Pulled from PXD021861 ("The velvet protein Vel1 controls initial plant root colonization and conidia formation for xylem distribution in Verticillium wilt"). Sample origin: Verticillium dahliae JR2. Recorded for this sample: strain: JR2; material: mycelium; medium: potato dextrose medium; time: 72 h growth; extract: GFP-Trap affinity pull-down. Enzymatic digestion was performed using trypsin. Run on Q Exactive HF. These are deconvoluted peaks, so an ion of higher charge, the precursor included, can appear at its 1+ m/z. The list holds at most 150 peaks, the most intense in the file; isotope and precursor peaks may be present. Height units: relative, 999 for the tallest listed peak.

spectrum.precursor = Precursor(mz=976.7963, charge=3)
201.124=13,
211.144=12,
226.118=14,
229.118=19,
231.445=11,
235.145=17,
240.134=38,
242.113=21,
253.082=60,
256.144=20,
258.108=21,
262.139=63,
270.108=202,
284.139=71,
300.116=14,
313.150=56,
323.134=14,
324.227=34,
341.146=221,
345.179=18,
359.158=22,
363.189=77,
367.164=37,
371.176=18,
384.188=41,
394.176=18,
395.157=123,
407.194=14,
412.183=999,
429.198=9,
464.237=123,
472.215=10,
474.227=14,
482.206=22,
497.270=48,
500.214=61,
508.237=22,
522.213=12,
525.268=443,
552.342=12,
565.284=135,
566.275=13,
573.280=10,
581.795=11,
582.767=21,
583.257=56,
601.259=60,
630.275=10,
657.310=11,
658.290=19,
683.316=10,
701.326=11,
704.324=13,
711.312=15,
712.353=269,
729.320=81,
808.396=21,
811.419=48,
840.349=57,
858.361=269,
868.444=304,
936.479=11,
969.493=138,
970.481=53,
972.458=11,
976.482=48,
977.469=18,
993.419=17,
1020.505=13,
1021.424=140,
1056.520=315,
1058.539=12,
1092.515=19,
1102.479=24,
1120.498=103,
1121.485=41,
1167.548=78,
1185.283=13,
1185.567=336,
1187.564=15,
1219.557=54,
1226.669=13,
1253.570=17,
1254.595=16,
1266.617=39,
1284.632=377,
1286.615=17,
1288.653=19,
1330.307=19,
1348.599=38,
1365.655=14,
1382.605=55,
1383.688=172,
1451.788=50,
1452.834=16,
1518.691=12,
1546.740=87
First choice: [Carbamidomethyl]-DPAAIPWSETGAEYVVESTGVFTTTDK (likely, 65%) / D[Carbamidomethyl]PAAIPWSETGAEYVVESTGVFTTTDK (long shot, 5%) / anything else (long shot, 30%)
The doubt is over which residue is modified.
Peak annotations (first sequence): int. VE-CO (201.124) | int. IP (211.144) | int. VE (229.118) | int. PAA (240.134) | a2 (242.113) | int. PW-CO (256.144) | int. GAE (258.108) | y2 (262.139) | b2 (270.108) | int. PW (284.139) | a3 (313.150) | b3-H2O (323.134) | b3 (341.146) | y3-H2O (345.179) | int. ETGA (359.158) | y3 (363.189) | a4 (384.188) | b4-H2O (394.176) | b4 (412.183) | y4 (464.237) | a5 (497.270) | int. PWSE (500.214) | b5 (525.268) | y5 (565.284) | int. PWSET (601.259) | y6 (712.353) | b7 (808.396) | y7 (811.419) | y8 (868.444) | y9 (969.493) | y10 (1056.520) | y11-H2O (1167.548) | y11 (1185.567) | b12 (1253.570) | y12-H2O (1266.617) | y12 (1284.632) | b13 (1382.605) | y13 (1383.688) | y14 (1546.740)